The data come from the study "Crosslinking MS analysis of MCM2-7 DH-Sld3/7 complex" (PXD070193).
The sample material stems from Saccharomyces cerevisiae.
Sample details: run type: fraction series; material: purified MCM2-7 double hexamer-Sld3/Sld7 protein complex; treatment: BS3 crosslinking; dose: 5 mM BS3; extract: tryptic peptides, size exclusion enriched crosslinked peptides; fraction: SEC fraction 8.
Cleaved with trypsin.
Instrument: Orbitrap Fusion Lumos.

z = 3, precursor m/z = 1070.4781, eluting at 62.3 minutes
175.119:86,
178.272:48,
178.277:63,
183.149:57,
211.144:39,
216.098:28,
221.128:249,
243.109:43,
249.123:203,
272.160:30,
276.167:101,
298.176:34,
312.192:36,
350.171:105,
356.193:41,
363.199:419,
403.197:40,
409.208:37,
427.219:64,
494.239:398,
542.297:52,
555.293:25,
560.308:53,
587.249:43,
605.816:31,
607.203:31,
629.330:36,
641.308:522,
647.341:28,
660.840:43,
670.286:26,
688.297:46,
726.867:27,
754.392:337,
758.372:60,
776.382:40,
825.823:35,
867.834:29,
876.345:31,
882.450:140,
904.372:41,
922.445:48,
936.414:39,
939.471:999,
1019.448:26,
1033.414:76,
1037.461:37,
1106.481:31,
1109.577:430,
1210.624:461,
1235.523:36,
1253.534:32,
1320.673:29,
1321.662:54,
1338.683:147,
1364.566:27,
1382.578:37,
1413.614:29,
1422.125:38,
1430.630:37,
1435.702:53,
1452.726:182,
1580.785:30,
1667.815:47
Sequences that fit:
1) TFTPLSEC[+57.0215]TSEEC[+57.0215]SQNQTK[+42.0106]GQLFMSTR (fairly confident)
Modified residues: carbamidomethylation on C8, carbamidomethylation on C13 and acetylation on K19 | Precursor error: +0.4 ppm | Bond coverage: 23 of 26 | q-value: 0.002 | Measured neutral mass: 3208.412 Da
Fragment assignments: 939.471 y8; 641.308 y5; 1210.624 y10; 1109.577 y9; 363.199 y3; 494.239 y4; 754.392 y6; 221.128 a2; 249.123 b2; 1452.726 y12; 1338.683 y11; 882.450 y7; 350.171 b3; 276.167 y2; 175.119 y1; 427.219 int. PLSE; 758.372 b7-H2O; 183.149 int. PL-CO; 1321.662 y11-NH3; 1435.702 y12-NH3; 560.308 b5; 542.297 b5-H2O; 922.445 y8-NH3; 1667.815 y14; 688.297 int. PLSEC[+57.0215]T; 660.840 y11-H2O++; 587.249 int. PLSEC[+57.0215]; 243.109 int. QN; 356.193 int. K[+42.0106]GQ; 776.382 b7; 936.414 b8; 211.144 int. PL; 1422.125 y24-NH3++; 1037.461 b9; 1382.578 b12; 1430.630 y24++; 1235.523 b11-H2O; 312.192 int. TPL; 629.330 b6-H2O; 298.176 int. PLS; 1253.534 b11; 605.816 y10++; 1106.481 b10-H2O; 272.160 int. TK[+42.0106]; 1580.785 y13; 1320.673 y11-H2O; 216.098 int. SQ; 647.341 b6; 1364.566 b12-H2O; 726.867 y12++; 1019.448 b9-H2O; 555.293 y9++